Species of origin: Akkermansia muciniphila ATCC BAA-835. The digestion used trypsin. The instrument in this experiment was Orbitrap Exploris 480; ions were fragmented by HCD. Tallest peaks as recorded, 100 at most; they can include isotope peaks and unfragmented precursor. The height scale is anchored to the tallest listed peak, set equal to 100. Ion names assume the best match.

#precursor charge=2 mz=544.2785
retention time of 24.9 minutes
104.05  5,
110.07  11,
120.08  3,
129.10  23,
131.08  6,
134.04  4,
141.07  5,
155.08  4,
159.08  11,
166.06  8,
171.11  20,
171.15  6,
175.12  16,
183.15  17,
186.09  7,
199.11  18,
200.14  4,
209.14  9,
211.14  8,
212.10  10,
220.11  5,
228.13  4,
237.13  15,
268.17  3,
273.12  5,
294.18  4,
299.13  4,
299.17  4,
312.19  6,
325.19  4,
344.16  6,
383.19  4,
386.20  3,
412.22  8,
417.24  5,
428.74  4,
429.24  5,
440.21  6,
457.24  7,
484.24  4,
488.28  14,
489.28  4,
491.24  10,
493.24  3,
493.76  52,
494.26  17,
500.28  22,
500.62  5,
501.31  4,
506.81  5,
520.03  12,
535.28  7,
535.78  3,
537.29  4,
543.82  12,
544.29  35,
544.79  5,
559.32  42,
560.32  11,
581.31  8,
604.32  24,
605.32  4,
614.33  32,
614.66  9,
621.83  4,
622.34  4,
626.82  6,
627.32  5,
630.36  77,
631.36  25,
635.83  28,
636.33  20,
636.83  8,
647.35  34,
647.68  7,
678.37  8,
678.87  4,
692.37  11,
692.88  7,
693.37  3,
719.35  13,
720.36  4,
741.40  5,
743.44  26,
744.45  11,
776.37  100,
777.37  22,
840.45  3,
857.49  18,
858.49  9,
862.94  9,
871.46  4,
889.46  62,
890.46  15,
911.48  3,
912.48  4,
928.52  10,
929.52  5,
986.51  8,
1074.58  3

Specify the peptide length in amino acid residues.
10 residues in total.

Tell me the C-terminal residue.
Arginine (R).

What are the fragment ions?
175.12: y1
491.24: y4
604.32: y5
719.35: y6
776.37: y7
889.46: y8
986.51: y9
493.76: y9²⁺
199.11: b2
312.19: b3
484.24: b5
294.18: b3-H2O
171.11: a2
535.28: precursor-H2O²⁺
268.17: PLG internal
383.19: PLGD internal
494.26: y9²⁺+i
535.78: precursor-H2O²⁺+i
605.32: y5+i
720.36: y6+i
777.37: y7+i
890.46: y8+i

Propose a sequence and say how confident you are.
TPLGDINCVR
Match confidence: probable, 90%
Looks chimeric with: ASANLAAALER, charge 2, m/z 543.80; its peaks: b2 159.08, b4 344.16, y3 417.24, b5 457.24, y4 488.28, y5 559.32, y6 630.36, y7 743.44, y8 857.49, b10 912.48, y9 928.52